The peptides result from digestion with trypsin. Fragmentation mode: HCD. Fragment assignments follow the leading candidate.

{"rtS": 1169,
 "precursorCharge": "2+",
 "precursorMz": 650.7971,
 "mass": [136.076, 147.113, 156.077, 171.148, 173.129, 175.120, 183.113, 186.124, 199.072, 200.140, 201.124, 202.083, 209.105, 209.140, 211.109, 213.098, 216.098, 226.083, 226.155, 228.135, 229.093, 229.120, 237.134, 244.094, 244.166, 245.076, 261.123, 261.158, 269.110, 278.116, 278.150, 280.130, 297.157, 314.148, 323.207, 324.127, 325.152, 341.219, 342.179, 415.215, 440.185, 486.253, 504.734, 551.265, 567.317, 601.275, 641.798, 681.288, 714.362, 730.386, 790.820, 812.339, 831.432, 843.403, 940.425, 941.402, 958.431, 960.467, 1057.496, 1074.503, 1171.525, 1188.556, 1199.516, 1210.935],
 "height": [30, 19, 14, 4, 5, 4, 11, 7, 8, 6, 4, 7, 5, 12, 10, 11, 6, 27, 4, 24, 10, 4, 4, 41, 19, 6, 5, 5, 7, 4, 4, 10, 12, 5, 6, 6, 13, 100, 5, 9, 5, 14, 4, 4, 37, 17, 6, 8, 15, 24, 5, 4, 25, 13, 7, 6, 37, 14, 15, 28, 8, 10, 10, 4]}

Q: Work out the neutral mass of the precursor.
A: 1299.580 Da; that is (m/z − 1.00728) times 2.

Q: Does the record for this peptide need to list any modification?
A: No reportable modification.

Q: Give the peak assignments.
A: y1 +K 147.11 | y2 +M 278.15 | y3 +H 415.22 | y4 +A 486.25 | y5 +D 601.28 | y6 +I 714.36 | y7 +E 843.40 | y8 +D 958.43 | y9 +V 1057.50 | y10 +N 1171.53 | b2 +EN 244.09 | y2-NH3 261.12 | y8-H2O 940.43 | y8-NH3 941.40 | b2-H2O 226.08 | b3-H2O 325.15 | b4-H2O 440.19 | a2 216.10 | precursor-H2O^2 641.80

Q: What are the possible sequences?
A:
  ENVDEIDAHMK [very strong]

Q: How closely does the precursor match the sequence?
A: The m/z calculates to 650.7955, so the error is +2.4 ppm.

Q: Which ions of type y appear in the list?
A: y1, y2, y3, y4, y5, y6, y7, y8, y9 and y10.

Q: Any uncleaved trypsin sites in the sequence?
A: None present.